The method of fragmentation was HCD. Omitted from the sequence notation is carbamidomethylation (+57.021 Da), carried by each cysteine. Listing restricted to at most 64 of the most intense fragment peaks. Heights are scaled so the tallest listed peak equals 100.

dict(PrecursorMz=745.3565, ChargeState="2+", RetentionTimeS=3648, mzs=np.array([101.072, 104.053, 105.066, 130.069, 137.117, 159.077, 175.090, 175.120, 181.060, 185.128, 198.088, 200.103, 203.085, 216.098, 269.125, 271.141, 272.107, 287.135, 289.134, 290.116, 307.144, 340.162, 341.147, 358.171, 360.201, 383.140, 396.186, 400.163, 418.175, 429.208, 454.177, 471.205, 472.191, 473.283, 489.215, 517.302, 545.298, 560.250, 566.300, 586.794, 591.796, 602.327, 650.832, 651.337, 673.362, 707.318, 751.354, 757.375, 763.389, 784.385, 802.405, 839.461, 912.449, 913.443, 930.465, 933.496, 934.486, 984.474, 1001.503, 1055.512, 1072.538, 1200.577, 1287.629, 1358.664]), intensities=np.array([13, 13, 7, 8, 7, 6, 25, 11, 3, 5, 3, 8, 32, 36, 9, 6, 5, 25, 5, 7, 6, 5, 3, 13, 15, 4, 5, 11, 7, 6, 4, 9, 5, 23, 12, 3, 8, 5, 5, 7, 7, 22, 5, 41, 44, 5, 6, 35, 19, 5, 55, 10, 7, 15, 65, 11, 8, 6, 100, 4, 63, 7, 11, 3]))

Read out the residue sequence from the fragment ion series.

In neutral form, the 2+ precursor at m/z 745.3565 has a mass of 1488.698 Da.

y series read C-terminus first; origin at water plus a proton (19.018):
y1 175.120: +156.102 = R
y3 360.201: +185.081 = possibly A + N, or G + Q (order not shown)
y4 473.283: +113.082 = L/I
y5 602.327: +129.044 = E
y6 673.362: +71.035 = A
y7 802.405: +129.043 = E
y8 930.465: +128.060 = Q
y9 1001.503: +71.038 = A
y10 1072.538: +71.035 = A
y12 1287.629: +215.091 = possibly N + T, or Q + S (order not shown)
y13 1358.664: +71.035 = A
Remaining mass between the last y ion and MH+: 131.04 = M

b ladder from the N-terminus, baseline proton = 1.007:
b2 203.085: +202.078 = possibly A + M, or D + S, or T + T (order not shown)
b3 290.116: +87.031 = S
b4 418.175: +128.059 = Q
b5 489.215: +71.040 = A
b6 560.250: +71.035 = A

Putting the steps together: MASQAAQEAEL[185.081]R. This is not a full sequence. Leu and Ile weigh the same, so both are written L.

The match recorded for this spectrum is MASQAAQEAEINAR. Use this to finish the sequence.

Gap 185.081 -> NA (185.080)
Peptide mass: 1488.699 Da (calculated).

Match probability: 99%
Ions assigned:
175.120 → y1 +R
360.201 → y3 +NA
473.283 → y4 +I
602.327 → y5 +E
673.362 → y6 +A
802.405 → y7 +E
930.465 → y8 +Q
1001.503 → y9 +A
1072.538 → y10 +A
1287.629 → y12 +SQ
1358.664 → y13 +A
203.085 → b2 +MA
290.116 → b3 +S
418.175 → b4 +Q
489.215 → b5 +A
560.250 → b6 +A
912.449 → y8-H2O
913.443 → y8-NH3
984.474 → y9-NH3
1055.512 → y10-NH3
591.796 → y11-H2O²⁺
272.107 → b3-H2O
400.163 → b4-H2O
471.205 → b5-H2O
472.191 → b5-NH3
175.090 → a2
159.077 → int. AS
198.088 → int. SQ-H2O
200.103 → int. QA
216.098 → int. SQ
269.125 → int. ASQ-H2O
271.141 → int. QAA
287.135 → int. ASQ
358.171 → int. ASQA
101.072 → Q immonium
104.053 → M immonium